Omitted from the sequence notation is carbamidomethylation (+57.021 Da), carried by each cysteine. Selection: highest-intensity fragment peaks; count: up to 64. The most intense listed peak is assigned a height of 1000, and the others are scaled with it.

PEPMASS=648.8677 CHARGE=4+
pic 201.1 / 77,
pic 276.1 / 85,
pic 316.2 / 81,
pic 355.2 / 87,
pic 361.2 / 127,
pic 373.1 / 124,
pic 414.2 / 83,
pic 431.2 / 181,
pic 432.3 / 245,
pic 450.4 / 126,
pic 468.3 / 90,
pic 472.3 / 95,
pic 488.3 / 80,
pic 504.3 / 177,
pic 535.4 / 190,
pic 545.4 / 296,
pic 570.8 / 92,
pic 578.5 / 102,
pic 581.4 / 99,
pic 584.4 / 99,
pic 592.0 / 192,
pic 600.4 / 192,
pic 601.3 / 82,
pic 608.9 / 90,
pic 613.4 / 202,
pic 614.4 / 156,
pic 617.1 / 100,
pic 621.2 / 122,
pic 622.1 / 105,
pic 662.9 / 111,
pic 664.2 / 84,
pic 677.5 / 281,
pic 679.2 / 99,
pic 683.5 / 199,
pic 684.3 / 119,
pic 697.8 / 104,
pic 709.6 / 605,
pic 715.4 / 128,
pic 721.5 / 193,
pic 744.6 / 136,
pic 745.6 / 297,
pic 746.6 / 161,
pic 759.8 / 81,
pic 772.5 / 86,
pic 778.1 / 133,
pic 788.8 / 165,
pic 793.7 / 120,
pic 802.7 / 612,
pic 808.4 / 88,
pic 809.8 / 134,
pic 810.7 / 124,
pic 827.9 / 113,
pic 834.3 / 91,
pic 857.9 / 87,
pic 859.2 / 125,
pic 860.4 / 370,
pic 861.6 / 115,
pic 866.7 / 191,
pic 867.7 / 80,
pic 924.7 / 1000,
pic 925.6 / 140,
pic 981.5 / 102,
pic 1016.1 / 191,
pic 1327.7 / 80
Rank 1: SPLPLTLQHLVAFWEDISLATIK
Match confidence: confident, 99%
Backbone bonds with an ion: 9 of 22 | Order taken from the database: S1-V11, A12-F13, T21-K23
Assigned peaks: 361.2 -> y3 | 432.3 -> y4 | 545.4 -> y5 | 745.6 -> y7 | 860.4 -> y8 | 697.8 -> y12(2+) | 600.4 -> b11(2+) | 709.6 -> b13(2+) | 802.7 -> b14(2+) | 924.7 -> b16(2+) | 981.5 -> b17(2+) | 414.2 -> y4-H2O | 746.6 -> y7 iso1 | 861.6 -> y8 iso1

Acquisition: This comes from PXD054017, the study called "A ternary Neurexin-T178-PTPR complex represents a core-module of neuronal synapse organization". The study's record names Mus musculus and Rattus norvegicus. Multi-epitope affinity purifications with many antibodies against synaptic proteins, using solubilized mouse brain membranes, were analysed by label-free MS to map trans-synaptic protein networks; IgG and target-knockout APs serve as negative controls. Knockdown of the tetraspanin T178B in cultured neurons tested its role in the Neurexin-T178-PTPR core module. The sample: material: brain membrane fraction; treatment: affinity purification with anti-NRX1-3; method: Orbitrap Elite, CID top10. Digestion of the proteins employed trypsin. Method used for fragmentation: CID. Expect fragment mass errors of up to 0.5 m/z.